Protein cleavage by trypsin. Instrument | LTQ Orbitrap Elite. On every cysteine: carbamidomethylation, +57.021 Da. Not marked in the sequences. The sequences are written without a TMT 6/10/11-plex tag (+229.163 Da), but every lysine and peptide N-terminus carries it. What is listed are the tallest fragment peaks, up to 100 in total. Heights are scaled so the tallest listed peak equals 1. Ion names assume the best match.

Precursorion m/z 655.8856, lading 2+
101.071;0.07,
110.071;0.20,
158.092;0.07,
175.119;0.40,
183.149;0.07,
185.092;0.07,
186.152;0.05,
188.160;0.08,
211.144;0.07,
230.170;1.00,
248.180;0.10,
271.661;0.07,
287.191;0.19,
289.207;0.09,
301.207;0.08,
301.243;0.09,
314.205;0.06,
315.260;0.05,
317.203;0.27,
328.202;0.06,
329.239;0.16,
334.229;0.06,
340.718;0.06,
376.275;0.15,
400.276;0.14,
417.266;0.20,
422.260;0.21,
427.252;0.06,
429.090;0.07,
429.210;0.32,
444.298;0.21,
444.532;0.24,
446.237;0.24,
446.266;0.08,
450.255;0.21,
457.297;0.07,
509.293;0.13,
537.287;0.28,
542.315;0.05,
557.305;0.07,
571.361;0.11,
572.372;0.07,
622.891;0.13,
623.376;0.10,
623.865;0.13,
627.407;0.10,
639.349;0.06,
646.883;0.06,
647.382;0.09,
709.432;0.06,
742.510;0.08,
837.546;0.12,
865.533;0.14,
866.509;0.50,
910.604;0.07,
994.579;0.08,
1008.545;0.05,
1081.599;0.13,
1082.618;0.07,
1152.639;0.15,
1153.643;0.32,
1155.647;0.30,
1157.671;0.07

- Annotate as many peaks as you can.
  175.119: y1 | 446.237: y4 | 866.509: y8 | 994.579: y9 | 317.203: b1 | 542.315: b3 | 865.533: b6 | 158.092: y1-NH3 | 429.210: y4-NH3 | 639.349: y6-NH3 | 427.252: b2-H2O | 289.207: a1 | 417.266: a2 | 837.546: a6 | 646.883: precursor-H2O++ | 101.071: imm. Q | 230.170: cleaved tag | 647.382: precursor-H2O++ 13C

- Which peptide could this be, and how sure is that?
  {"SQPLPIPSSR": "high, 98%"}

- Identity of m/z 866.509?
  m/z 866.509 is due to y8, that is, the last 8 residues (PLPIPSSR), charge 1+.

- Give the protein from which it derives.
  Growth factor receptor-bound protein 7 (Grb7, Q9QZC5), residues 42 to 51.